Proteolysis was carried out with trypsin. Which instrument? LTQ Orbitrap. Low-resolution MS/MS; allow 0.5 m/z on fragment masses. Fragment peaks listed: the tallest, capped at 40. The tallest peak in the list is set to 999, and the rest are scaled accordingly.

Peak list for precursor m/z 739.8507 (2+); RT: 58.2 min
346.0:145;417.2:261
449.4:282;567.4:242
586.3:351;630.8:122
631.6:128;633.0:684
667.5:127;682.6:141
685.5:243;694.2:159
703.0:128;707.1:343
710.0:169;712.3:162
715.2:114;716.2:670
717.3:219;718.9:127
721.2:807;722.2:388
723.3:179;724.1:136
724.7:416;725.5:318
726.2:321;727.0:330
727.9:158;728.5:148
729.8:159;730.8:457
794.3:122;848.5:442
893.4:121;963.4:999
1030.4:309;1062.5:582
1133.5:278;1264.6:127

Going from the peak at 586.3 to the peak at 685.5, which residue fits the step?
Between the peaks lies a gap of 99.2, matching valine (V), for which the residue mass is 99.1.

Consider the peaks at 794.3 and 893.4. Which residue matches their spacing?
The residue matching the gap of 99.1 is valine (V), residue mass 99.1.

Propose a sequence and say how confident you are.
{"DVMAVDYVHSNTK": "99%"}

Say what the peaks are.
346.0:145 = unknown;417.2:261 = b4
449.4:282 = y4;567.4:242 = y10++
586.3:351 = y5;630.8:122 = unknown
631.6:128 = unknown;633.0:684 = y11++
667.5:127 = unknown;682.6:141 = y12++
685.5:243 = y6;694.2:159 = unknown
703.0:128 = unknown;707.1:343 = unknown
710.0:169 = unknown;712.3:162 = unknown
715.2:114 = unknown;716.2:670 = unknown
717.3:219 = unknown;718.9:127 = unknown
721.2:807 = unknown;722.2:388 = unknown
723.3:179 = unknown;724.1:136 = unknown
724.7:416 = unknown;725.5:318 = unknown
726.2:321 = unknown;727.0:330 = unknown
727.9:158 = unknown;728.5:148 = unknown
729.8:159 = unknown;730.8:457 = p-H2O++
794.3:122 = b7;848.5:442 = y7
893.4:121 = b8;963.4:999 = y8
1030.4:309 = b9;1062.5:582 = y9
1133.5:278 = y10;1264.6:127 = y11

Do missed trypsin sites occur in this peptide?
None.